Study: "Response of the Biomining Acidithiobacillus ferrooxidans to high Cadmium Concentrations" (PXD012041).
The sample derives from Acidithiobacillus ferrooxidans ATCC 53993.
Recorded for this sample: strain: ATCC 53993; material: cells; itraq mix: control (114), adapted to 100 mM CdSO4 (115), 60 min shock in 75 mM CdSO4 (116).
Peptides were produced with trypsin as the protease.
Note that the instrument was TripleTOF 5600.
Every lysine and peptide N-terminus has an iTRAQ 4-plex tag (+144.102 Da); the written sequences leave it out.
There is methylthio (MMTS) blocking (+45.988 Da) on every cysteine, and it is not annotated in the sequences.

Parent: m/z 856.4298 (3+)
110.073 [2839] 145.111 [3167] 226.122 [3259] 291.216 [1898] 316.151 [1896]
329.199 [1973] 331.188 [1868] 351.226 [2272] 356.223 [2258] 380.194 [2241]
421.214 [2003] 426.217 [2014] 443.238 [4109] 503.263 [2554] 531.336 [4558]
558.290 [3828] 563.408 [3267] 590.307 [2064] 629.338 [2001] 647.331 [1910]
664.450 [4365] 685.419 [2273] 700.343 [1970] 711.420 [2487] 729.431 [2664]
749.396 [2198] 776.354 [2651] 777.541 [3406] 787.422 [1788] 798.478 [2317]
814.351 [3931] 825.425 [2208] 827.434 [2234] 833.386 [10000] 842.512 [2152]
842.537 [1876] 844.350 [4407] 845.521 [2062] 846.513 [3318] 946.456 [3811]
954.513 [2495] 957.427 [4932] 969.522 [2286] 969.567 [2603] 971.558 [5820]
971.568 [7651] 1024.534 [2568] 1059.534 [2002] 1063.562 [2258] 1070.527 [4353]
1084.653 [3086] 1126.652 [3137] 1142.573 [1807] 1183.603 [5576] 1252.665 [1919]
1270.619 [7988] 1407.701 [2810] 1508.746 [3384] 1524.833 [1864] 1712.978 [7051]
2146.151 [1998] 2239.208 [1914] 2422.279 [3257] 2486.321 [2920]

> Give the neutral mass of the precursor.
Using (m/z − 1.00728) × 3, the mass is 2566.268 Da.

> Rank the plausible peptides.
{"WTASGEGILTHSLLLGNDDNGPR": "99%"}

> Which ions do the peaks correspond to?
imm(H) = 110.073 | intact tag = 145.111 | y3 = 329.199 | b1 = 331.188 | y4-NH3 = 426.217 | y4 = 443.238 | b4 = 590.307 | b5 = 647.331 | b13^2 = 749.396 | b7 = 833.386 | y8 = 844.350 | b8 = 946.456 | y9 = 957.427 | y21-H2O^2 = 1059.534 | y10 = 1070.527 | y11 = 1183.603 | y12 = 1270.619 | y13 = 1407.701 | y14 = 1508.746